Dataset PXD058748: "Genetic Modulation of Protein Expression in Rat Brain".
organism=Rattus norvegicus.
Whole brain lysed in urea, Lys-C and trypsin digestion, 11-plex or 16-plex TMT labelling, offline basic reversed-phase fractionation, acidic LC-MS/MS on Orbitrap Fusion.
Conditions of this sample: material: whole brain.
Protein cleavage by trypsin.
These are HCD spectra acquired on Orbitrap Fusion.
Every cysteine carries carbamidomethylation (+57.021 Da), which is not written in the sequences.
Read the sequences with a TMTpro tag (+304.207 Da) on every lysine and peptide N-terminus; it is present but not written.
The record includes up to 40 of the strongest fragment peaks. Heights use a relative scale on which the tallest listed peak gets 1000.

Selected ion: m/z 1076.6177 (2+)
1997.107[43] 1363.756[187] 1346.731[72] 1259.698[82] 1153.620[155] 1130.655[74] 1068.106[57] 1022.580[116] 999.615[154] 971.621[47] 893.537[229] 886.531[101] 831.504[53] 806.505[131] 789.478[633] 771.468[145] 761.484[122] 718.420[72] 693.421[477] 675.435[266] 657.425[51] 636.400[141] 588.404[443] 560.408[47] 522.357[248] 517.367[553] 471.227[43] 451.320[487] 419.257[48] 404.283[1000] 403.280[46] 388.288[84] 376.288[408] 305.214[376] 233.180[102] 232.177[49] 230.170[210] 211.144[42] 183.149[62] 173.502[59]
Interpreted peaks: 451.320 is y1 +K | 522.357 is y2 +A | 636.400 is y3 +N | 693.421 is y4 +G | 806.505 is y5 +I | 893.537 is y6 +S | 1022.580 is y7 +E | 1153.620 is y8 +M | 1363.756 is y10 +PI | 404.283 is b1 +V | 517.367 is b2 +L | 588.404 is b3 +A | 675.435 is b4 +S | 789.478 is b5 +N | 886.531 is b6 +P | 999.615 is b7 +I | 1130.655 is b8 +M | 1259.698 is b9 +E | 1346.731 is b10 +S | 657.425 is b4-H2O | 771.468 is b5-H2O | 376.288 is a1 | 560.408 is a3 | 761.484 is a5 | 971.621 is a7 | 1068.106 is precursor-NH3²⁺ | 183.149 is int(PI-CO) | 211.144 is int(PI) | 471.227 is int(PIME) | 305.214 is whole tag
Leading candidate: VLASNPIMESIGNAK
Probability: 99%
PTMs: only the fixed ones
Formula: C82[13C]14H164N20[15N]4O28S
Calculated monoisotopic mass: 2151.2219 Da
Bond coverage: 14 of 14
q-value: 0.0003
Organism: Rattus norvegicus
Stretches of unproven order: none